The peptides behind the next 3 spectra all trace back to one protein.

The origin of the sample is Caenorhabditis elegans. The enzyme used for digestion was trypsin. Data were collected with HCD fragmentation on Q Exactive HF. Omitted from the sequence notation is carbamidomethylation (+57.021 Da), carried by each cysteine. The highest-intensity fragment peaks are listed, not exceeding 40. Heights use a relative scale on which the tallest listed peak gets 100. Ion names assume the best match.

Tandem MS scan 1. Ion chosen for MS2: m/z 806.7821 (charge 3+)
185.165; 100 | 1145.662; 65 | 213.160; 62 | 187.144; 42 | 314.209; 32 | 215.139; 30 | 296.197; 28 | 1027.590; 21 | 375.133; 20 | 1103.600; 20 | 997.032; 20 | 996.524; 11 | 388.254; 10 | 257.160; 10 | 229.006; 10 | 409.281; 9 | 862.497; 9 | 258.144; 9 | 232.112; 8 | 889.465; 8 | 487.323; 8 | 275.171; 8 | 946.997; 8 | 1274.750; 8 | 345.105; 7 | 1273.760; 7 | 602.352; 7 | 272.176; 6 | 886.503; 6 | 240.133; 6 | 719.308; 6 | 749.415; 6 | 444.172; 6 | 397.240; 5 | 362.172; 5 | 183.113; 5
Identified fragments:
m/z 275.171: y2
m/z 388.254: y3
m/z 487.323: y4
m/z 602.352: y5
m/z 749.415: y6
m/z 862.497: y7
m/z 1145.662: y10
m/z 1273.760: y11
m/z 889.465: y15(2+)
m/z 946.997: y16(2+)
m/z 996.524: y17(2+)
m/z 1103.600: y19(2+)
m/z 213.160: b2
m/z 314.209: b3
m/z 257.160: y2-H2O
m/z 258.144: y2-NH3
m/z 296.197: b3-H2O
m/z 409.281: b4-H2O
m/z 185.165: a2
m/z 187.144: int TL-CO
m/z 215.139: int TL
m/z 345.105: int DND
m/z 362.172: int FDV
m/z 444.172: int VDND
m/z 997.032: y17(2+) iso1
Top candidate: LVTLVDNDFQKPSVLFDVLQK
Certainty: confident, 99%

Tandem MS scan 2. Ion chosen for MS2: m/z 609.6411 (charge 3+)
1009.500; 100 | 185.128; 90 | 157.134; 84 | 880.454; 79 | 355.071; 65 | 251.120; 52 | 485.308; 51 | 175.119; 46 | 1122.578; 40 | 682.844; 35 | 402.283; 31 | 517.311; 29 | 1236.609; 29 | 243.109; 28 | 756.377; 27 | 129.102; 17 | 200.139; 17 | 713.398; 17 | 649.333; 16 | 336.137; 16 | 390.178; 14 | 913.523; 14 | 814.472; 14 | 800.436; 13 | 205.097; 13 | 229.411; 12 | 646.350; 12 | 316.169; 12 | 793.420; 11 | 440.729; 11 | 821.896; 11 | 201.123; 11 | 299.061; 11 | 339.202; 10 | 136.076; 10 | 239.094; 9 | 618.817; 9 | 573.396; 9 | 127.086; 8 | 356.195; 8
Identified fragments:
m/z 175.119: y1
m/z 402.283: y3
m/z 517.311: y4
m/z 646.350: y5
m/z 793.420: y6
m/z 880.454: y7
m/z 440.729: y7(2+)
m/z 1009.500: y8
m/z 1122.578: y9
m/z 1236.609: y10
m/z 618.817: y10(2+)
m/z 682.844: y12(2+)
m/z 756.377: y13(2+)
m/z 821.896: y14(2+)
m/z 185.128: b2
m/z 316.169: b3
m/z 157.134: a2
m/z 205.097: int FG
m/z 243.109: int GAN
m/z 336.137: int MFG
m/z 356.195: int GANI
m/z 390.178: int FGAN
Top candidate: LAMFGANIESFEDVKR
Certainty: confident, 99%

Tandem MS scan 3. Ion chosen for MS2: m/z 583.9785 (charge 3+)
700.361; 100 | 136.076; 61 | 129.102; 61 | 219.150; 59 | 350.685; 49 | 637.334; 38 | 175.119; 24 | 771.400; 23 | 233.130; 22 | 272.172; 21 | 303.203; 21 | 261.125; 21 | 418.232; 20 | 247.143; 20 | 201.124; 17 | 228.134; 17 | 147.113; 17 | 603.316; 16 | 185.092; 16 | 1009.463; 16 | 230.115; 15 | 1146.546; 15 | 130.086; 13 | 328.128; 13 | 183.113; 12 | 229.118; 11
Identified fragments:
m/z 147.113: y1
m/z 303.203: y3
m/z 418.232: y4
m/z 603.316: y6
m/z 700.361: y7
m/z 350.685: y7(2+)
m/z 771.400: y8
m/z 247.143: b2
m/z 637.334: b5
m/z 129.102: y1-H2O
m/z 130.086: y1-NH3
m/z 219.150: a2
m/z 228.134: int IN
m/z 230.115: int TQ
m/z 136.076: imm(Y)
Top candidate: VFINYITQAPNADGVK
Certainty: confident, 99%

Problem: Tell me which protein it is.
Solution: Probable methylenetetrahydrofolate reductase (NADPH) (mthf-1, Q17693).

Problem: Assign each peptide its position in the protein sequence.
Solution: LAMFGANIESFEDVKR (432-447), VFINYITQAPNADGVK (448-463), LVTLVDNDFQKPSVLFDVLQK (636-656).

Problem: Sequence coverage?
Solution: Together they cover 53 out of 663 residues (8%).